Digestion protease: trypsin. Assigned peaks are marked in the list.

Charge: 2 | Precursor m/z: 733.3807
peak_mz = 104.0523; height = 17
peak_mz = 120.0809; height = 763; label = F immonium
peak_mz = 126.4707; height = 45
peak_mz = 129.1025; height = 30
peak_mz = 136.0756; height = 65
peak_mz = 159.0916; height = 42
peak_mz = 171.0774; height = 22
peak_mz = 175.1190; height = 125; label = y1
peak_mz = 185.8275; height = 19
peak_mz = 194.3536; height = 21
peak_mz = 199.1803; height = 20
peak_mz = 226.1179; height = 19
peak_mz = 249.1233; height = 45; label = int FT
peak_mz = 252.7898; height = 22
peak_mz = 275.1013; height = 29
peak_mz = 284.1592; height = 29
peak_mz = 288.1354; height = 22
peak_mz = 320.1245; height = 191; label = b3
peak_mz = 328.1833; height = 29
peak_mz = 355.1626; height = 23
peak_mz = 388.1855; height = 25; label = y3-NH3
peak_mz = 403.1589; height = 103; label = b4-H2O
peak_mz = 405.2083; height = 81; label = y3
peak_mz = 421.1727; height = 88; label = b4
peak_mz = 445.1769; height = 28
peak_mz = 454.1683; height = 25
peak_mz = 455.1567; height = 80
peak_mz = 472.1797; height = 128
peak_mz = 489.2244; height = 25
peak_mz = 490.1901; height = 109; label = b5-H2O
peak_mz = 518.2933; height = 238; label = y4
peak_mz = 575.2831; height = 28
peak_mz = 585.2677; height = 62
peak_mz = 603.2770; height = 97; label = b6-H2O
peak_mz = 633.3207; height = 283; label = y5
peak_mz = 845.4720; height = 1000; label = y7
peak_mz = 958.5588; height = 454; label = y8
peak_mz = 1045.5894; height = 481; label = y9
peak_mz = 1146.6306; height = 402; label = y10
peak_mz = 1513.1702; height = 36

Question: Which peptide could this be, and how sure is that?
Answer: DGFTSIIVDITER (confidence 0.99)

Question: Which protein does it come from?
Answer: Ran guanine nucleotide release factor (SMACR_05916, A0A8S8ZTW3), residues 42 to 54.

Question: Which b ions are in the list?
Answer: b3 and b4.